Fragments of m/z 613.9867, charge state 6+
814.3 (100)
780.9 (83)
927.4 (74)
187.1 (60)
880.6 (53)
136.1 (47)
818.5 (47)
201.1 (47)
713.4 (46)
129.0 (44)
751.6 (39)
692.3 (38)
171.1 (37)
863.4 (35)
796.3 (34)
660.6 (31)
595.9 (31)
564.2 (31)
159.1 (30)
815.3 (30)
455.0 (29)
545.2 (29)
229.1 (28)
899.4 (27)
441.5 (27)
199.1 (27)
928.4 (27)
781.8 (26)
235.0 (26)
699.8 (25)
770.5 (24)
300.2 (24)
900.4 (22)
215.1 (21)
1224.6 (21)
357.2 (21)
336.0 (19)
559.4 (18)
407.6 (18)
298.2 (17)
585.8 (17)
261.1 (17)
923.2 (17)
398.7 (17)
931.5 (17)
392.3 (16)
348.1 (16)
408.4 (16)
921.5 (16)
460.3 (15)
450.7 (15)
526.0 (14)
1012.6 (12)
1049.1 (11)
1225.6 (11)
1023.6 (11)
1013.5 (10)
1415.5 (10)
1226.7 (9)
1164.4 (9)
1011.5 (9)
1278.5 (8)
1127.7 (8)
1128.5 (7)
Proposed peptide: VSRPSADTIIGELSGMAK[Acetyl]DFLSHPGGIAHFEQLR (0.80)
Precursor neutral mass: 3677.877 Da
Ions assigned:
814.3 (100) "b_8"
780.9 (83) "y_21(3+)"
927.4 (74) "b_9"
187.1 (60) "b_2"
880.6 (53) "y_24(3+)"
136.1 (47) "?"
818.5 (47) "y_22(3+)"
201.1 (47) "?"
713.4 (46) "b_7"
129.0 (44) "?"
751.6 (39) "y_20(3+)"
692.3 (38) "y_5"
171.1 (37) "?"
863.4 (35) "?"
796.3 (34) "b_8-18"
660.6 (31) "?"
595.9 (31) "?"
564.2 (31) "y_10(2+)"
159.1 (30) "a_2"
815.3 (30) "b_8 isotope"
455.0 (29) "?"
545.2 (29) "y_4"
229.1 (28) "?"
899.4 (27) "a_9"
441.5 (27) "?"
199.1 (27) "?"
928.4 (27) "?"
781.8 (26) "?"
235.0 (26) "?"
699.8 (25) "?"
770.5 (24) "?"
300.2 (24) "?"
900.4 (22) "y_7"
215.1 (21) "?"
1224.6 (21) "y_11"
357.2 (21) "b_7(2+)"
336.0 (19) "?"
559.4 (18) "?"
407.6 (18) "b_8(2+)"
298.2 (17) "?"
585.8 (17) "?"
261.1 (17) "?"
923.2 (17) "?"
398.7 (17) "?"
931.5 (17) "?"
392.3 (16) "?"
348.1 (16) "?"
408.4 (16) "?"
921.5 (16) "?"
460.3 (15) "?"
450.7 (15) "y_7(2+)"
526.0 (14) "?"
1012.6 (12) "?"
1049.1 (11) "?"
1225.6 (11) "y_11 isotope"
1023.6 (11) "?"
1013.5 (10) "y_8"
1415.5 (10) "?"
1226.7 (9) "?"
1164.4 (9) "?"
1011.5 (9) "?"
1278.5 (8) "?"
1127.7 (8) "?"
1128.5 (7) "?"

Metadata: The digestion used trypsin. The peptide ions were fragmented by HCD; the mass spectrometer was Orbitrap Fusion. MS2 resolution: low (0.5 m/z tolerance).